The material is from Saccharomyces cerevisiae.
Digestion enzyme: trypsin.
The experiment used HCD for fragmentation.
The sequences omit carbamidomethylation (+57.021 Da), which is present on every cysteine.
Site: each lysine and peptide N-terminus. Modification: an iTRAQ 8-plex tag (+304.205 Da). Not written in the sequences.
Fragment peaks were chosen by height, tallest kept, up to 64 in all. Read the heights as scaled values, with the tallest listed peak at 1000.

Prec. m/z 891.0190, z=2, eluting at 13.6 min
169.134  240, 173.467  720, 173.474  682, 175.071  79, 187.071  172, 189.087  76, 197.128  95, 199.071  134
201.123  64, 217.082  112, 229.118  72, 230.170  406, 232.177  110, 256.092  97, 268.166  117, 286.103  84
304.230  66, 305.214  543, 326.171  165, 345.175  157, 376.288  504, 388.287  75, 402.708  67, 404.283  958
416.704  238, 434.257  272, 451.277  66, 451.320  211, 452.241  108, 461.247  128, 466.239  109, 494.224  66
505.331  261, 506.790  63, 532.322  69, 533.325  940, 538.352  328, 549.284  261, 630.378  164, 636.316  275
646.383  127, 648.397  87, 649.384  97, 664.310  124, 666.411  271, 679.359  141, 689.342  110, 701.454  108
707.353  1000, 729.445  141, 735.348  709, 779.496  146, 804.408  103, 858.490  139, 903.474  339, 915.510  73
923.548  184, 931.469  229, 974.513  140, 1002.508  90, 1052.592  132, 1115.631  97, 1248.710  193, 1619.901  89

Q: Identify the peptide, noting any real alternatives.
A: VEPVEGSLQSK
Reliability: confident, 99%
Close rivals: -

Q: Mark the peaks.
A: whole tag (305.214), int EPV (326.171), a1 (376.288), b1 (404.283), y1 (451.320), a2 (505.331), b2 (533.325), y2 (538.352), b3 (630.378), y3-H2O (648.397), y3-NH3 (649.384), y3 (666.411), a4 (701.454), b4 (729.445), y4 (779.496), b5 (858.490), b6 (915.510), y6 (923.548), y7 (1052.592), b8 (1115.631), y9 (1248.710)